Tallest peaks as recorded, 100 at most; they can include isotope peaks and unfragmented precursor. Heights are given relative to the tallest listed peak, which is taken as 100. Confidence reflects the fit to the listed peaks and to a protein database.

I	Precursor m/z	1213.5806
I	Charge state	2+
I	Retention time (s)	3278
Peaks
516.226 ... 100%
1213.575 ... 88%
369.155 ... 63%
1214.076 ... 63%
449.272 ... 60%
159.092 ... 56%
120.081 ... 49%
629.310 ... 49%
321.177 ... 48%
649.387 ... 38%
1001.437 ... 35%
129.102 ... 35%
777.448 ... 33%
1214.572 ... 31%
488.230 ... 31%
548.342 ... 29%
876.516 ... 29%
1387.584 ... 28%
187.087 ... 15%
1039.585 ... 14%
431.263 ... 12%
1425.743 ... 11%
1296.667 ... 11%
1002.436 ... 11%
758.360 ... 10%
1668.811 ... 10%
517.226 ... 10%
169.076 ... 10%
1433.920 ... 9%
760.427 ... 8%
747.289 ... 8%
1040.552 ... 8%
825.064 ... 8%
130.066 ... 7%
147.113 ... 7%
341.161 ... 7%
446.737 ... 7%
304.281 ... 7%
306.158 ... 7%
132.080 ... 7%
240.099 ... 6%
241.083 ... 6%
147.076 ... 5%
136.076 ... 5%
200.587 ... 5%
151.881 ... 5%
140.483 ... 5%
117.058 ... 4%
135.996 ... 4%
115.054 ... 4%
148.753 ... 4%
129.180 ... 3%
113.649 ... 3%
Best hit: [Gln->pyro-Glu]-QAWFIENEEQEYVQTVKSSK (0.99)
Calculated monoisotopic mass: 2425.1438 Da; Matched intensity: 84%; Bond coverage: 13 of 19; Protein: Annexin A1 (ANXA1, P04083); Residues: 10-29; Organism: Homo sapiens; Observed mass: 2425.147 Da; Residues whose order the peaks leave open: Q1-W3, N7-E8, E9-E11
Fragment matches: imm(F) 120.08, y1-H2O 129.10, imm(Y) 136.08, y1 147.11, imm(W) 159.09, y3 321.18, a3 341.16, b3 369.16, y4-H2O 431.26, y4 449.27, a4 488.23, b4 516.23, b4 13C 517.23, y5 548.34, b5 629.31, y6 649.39, y7-NH3 760.43, y7 777.45, y8 876.52, b8 1001.44, b8 13C 1002.44, y9 1039.59, precursor^2+ 1213.58, precursor^2+ 13C 1214.08, precursor^2+ 13C2 1214.57, b11 1387.58, y14 1668.81

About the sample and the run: Species of origin: Homo sapiens. The peptides result from digestion with trypsin. Fragmentation | HCD.